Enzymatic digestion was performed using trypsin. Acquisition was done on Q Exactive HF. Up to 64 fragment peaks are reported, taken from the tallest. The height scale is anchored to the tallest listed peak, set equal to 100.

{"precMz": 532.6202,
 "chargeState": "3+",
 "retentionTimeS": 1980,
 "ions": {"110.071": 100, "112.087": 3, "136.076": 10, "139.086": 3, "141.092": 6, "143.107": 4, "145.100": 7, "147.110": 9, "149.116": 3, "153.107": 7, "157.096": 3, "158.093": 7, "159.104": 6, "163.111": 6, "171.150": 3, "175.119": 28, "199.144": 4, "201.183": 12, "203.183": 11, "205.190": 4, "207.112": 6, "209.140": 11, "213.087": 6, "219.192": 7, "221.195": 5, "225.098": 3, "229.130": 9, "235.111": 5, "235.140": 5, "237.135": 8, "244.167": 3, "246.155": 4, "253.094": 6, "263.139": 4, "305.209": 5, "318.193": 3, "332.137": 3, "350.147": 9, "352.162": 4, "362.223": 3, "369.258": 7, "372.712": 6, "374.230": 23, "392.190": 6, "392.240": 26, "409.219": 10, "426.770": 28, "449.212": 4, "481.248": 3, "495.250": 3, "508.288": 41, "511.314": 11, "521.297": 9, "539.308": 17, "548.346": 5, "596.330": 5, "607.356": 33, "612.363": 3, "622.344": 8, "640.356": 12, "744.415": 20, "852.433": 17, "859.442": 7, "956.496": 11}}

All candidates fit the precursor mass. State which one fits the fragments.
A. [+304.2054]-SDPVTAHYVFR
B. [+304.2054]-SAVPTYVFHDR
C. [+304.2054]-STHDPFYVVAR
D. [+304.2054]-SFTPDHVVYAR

Candidate D: [+304.2054]-SFTPDHVVYAR.

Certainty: very high, 99%
Annotated peaks:
175.12,y1
246.16,y2
409.22,y3
508.29,y4
607.36,y5
744.42,y6
372.71,y6 2+
859.44,y7
956.50,y8
392.24,b1
539.31,b2
640.36,b3
852.43,b5
495.25,b6 2+
158.09,y1-NH3
229.13,y2-NH3
392.19,y3-NH3
521.30,b2-H2O
622.34,b3-H2O
511.31,a2
612.36,a3
171.15,int. VV-CO
199.14,int. VV
209.14,int. HV-CO
213.09,int. PD
225.10,int. DH-CO
237.14,int. HV
253.09,int. DH
263.14,int. VY
350.15,int. PDH
352.16,int. DHV
449.21,int. PDHV
110.07,H immonium
112.09,R-NH3 immonium
136.08,Y immonium